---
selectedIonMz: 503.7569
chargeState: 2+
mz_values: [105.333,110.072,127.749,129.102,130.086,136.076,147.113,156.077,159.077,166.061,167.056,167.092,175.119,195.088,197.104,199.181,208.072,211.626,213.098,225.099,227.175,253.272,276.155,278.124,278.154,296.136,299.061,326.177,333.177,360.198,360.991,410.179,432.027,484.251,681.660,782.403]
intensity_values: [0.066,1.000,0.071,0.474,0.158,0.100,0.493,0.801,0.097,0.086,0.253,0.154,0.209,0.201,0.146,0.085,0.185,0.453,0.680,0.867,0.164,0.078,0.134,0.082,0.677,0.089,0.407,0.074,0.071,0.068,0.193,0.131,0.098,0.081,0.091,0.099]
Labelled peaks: y1+ +H (156.077); y2+ +G (213.098); y3+ +I (326.177); y5+ +GT (484.251); b2+ +SH (225.099); b3+ +A (296.136); b4+ +N (410.179); y2-H2O+ (195.088); b3-H2O+ (278.124); a2+ (197.104); internal GT (159.077); imm(H) (110.072)
Assignment: SHANIGTIGH
Certainty: near certain, 99%
Could also be: nothing close
Mass error: +0.1 ppm; Intensity explained: 47%; Organism: Bacillus subtilis; Cleavage: one end was not made by the enzyme

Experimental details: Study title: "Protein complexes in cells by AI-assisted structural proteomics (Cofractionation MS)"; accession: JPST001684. Biological source: Bacillus subtilis subsp. subtilis str. 168. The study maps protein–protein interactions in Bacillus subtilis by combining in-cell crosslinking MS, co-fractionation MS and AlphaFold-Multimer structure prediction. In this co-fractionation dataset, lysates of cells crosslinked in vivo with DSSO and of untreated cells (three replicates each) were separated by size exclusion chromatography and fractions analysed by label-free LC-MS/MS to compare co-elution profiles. Protease used: trypsin. Spectrometer: Q Exactive.